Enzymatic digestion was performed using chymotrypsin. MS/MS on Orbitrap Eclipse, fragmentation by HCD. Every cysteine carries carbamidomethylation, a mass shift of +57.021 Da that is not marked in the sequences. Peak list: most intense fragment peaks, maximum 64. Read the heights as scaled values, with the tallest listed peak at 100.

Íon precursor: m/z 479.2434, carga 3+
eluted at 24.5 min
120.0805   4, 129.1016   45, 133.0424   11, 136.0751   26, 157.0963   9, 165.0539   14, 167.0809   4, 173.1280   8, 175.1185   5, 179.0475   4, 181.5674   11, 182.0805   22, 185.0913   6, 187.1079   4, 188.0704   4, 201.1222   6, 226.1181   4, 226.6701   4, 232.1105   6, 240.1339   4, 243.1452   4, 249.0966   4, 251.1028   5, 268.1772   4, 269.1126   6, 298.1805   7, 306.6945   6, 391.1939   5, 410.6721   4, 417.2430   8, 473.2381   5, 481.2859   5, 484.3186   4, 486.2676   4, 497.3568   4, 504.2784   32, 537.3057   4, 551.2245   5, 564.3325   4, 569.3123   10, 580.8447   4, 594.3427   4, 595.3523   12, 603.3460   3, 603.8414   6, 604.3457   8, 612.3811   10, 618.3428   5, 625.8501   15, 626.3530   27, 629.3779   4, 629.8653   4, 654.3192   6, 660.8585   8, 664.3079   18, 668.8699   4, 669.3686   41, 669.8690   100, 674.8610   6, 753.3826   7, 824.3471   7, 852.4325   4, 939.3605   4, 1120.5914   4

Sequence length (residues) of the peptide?
The peptide is 11 residues long.

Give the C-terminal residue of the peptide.
Residue: leucine or isoleucine (L/I).

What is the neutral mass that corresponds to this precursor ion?
A neutral mass of 1434.708 Da follows from (m/z − 1.00728) × 3.

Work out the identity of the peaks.
417.2430 = y(3) +ERL, 504.2784 = y(4) +S, 664.3079 = y(5) +C, 824.3471 = y(6) +C, 939.3605 = y(7) +D, 654.3192 = y(10)^2+ +RLV, 497.3568 = b(4), 612.3811 = b(5) +D, 306.6945 = b(5)^2+, 486.2676 = y(4)-18, 268.1772 = b(2)-17, 595.3523 = b(5)-17, 298.1805 = b(5)-17^2+, 473.2381 = precursor-18^3+, 133.0424 = imm(C(cam))

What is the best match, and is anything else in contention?
KRLVDCCSERL
Confidence: high, 99%

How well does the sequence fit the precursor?
The theoretical m/z is 479.2430, which gives an error of +0.8 ppm.

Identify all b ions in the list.
b4 and b5.